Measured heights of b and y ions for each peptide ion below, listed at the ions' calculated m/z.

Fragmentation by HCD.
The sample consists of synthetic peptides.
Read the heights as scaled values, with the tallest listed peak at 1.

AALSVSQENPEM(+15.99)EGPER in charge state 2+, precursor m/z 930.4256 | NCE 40
<peaks>
mz = 1418.585 y = 0.06 assignment = y12
mz = 1331.553 y = 0.02 assignment = y11
mz = 1203.495 y = 0.04 assignment = y10
mz = 1074.452 y = 0.07 assignment = y9
mz = 960.409 y = 0.22 assignment = y8
mz = 863.356 y = 0.02 assignment = y7
mz = 734.314 y = 0.07 assignment = y6
mz = 587.278 y = 0.22 assignment = y5
mz = 529.298 y = 0.01 assignment = b6
mz = 480.708 y = 0.06 assignment = y8^2
mz = 458.236 y = 1.00 assignment = y4
mz = 442.266 y = 0.01 assignment = b5
mz = 401.214 y = 0.18 assignment = y3
mz = 343.198 y = 0.24 assignment = b4
mz = 304.162 y = 0.02 assignment = y2
mz = 256.166 y = 0.29 assignment = b3
mz = 175.119 y = 0.41 assignment = y1
mz = 143.081 y = 0.41 assignment = b2
</peaks>

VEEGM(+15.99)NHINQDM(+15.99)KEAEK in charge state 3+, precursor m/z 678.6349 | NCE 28
<peaks>
mz = 1108.494 y = 0.05 assignment = y9
mz = 967.915 y = 0.40 assignment = y16^2
mz = 944.396 y = 0.04 assignment = b16^2
mz = 903.393 y = 1.00 assignment = y15^2
mz = 866.392 y = 0.02 assignment = y7
mz = 838.872 y = 0.33 assignment = y14^2
mz = 813.320 y = 0.02 assignment = b7
mz = 810.361 y = 0.04 assignment = y13^2
mz = 751.365 y = 0.04 assignment = y6
mz = 736.844 y = 0.06 assignment = y12^2
mz = 679.822 y = 0.04 assignment = y11^2
mz = 642.270 y = 0.02 assignment = b11^2
mz = 611.293 y = 0.01 assignment = y10^2
mz = 554.751 y = 0.04 assignment = y9^2
mz = 476.235 y = 0.02 assignment = y4
mz = 376.186 y = 0.05 assignment = y6^2
mz = 358.161 y = 0.05 assignment = b3
mz = 347.193 y = 0.04 assignment = y3
mz = 229.118 y = 0.54 assignment = b2
mz = 147.113 y = 0.05 assignment = y1
</peaks>

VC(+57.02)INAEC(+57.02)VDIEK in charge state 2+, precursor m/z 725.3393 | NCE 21
<peaks>
mz = 1350.603 y = 0.02 assignment = y11
mz = 1303.566 y = 0.04 assignment = b11
mz = 1190.572 y = 0.76 assignment = y10
mz = 1174.523 y = 0.07 assignment = b10
mz = 1077.488 y = 0.76 assignment = y9
mz = 1061.439 y = 0.05 assignment = b9
mz = 963.445 y = 0.30 assignment = y8
mz = 946.412 y = 0.05 assignment = b8
mz = 892.408 y = 0.37 assignment = y7
mz = 847.344 y = 0.03 assignment = b7
mz = 763.365 y = 0.21 assignment = y6
mz = 687.313 y = 0.07 assignment = b6
mz = 675.805 y = 0.42 assignment = y11^2
mz = 603.335 y = 0.06 assignment = y5
mz = 595.790 y = 0.11 assignment = y10^2
mz = 558.270 y = 0.16 assignment = b5
mz = 504.266 y = 0.16 assignment = y4
mz = 487.233 y = 0.13 assignment = b4
mz = 389.239 y = 0.07 assignment = y3
mz = 373.190 y = 0.32 assignment = b3
mz = 276.155 y = 0.13 assignment = y2
mz = 260.106 y = 1.00 assignment = b2
mz = 147.113 y = 0.06 assignment = y1
</peaks>

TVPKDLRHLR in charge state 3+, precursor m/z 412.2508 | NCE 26
<peaks>
mz = 541.298 y = 0.03 assignment = b5
mz = 517.815 y = 1.00 assignment = y8^2
mz = 469.288 y = 0.02 assignment = y7^2
mz = 405.241 y = 0.02 assignment = y6^2
mz = 347.727 y = 0.22 assignment = y5^2
mz = 201.123 y = 0.06 assignment = b2
mz = 175.119 y = 0.01 assignment = y1
</peaks>

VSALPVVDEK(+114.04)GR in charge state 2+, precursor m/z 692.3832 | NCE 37
<peaks>
mz = 1197.659 y = 0.03 assignment = y10
mz = 1126.621 y = 0.03 assignment = y9
mz = 1013.537 y = 1.00 assignment = y8
mz = 916.485 y = 0.11 assignment = y7
mz = 817.416 y = 0.24 assignment = y6
mz = 718.348 y = 0.13 assignment = y5
mz = 603.321 y = 0.16 assignment = y4
mz = 507.272 y = 0.06 assignment = y8^2
mz = 474.278 y = 0.05 assignment = y3
mz = 258.145 y = 0.14 assignment = b3
mz = 232.140 y = 0.02 assignment = y2
mz = 187.108 y = 0.05 assignment = b2
mz = 175.119 y = 0.04 assignment = y1
</peaks>